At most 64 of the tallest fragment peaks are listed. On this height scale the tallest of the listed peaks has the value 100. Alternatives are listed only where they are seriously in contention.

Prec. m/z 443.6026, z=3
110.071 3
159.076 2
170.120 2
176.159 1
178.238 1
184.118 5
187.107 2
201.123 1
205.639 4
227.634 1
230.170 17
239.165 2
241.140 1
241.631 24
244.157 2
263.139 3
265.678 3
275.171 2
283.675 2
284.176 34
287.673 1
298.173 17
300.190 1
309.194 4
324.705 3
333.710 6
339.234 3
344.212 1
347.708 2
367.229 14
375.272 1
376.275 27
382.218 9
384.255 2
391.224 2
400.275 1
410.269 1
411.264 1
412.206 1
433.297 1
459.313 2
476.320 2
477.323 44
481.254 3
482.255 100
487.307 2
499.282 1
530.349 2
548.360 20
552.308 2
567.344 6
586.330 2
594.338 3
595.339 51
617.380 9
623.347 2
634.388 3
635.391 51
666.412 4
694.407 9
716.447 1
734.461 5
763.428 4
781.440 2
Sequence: (+229.16)-HDLVSATK(+229.16)
Estimated confidence: 99%
Precursor error: -0.4 ppm; Matched intensity: 82%; Bond coverage: 7 of 7; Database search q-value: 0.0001; Source protein: Inter-alpha-trypsin inhibitor heavy chain 2 (ITIH2, A0ABI7Y5K4); Position in protein: 360-367; Observed mass: 1327.786 Da
Fragment matches: 110.071 immonium H, 159.076 internal SA, 184.118 b1²⁺, 187.107 internal VS, 230.170 intact tag, 239.165 y2²⁺, 241.631 b2²⁺, 265.678 y3-H2O²⁺, 298.173 b3²⁺, 300.190 internal LVS, 309.194 y4-H2O²⁺, 339.234 a1, 347.708 b4²⁺, 367.229 b1, 376.275 y1, 382.218 b5-H2O²⁺, 391.224 b5²⁺, 459.313 y2-H2O, 477.323 y2, 482.255 b2, 530.349 y3-H2O, 548.360 y3, 567.344 a3, 595.339 b3, 617.380 y4-H2O, 635.391 y4, 666.412 a4, 694.407 b4, 716.447 y5-H2O, 734.461 y5, 763.428 b5-H2O, 781.440 b5

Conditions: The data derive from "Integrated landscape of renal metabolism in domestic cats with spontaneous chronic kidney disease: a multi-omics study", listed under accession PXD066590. The sample is from Felis catus. The sample: material: kidney medulla. Digestion was done with trypsin. Acquired on Orbitrap Fusion Lumos.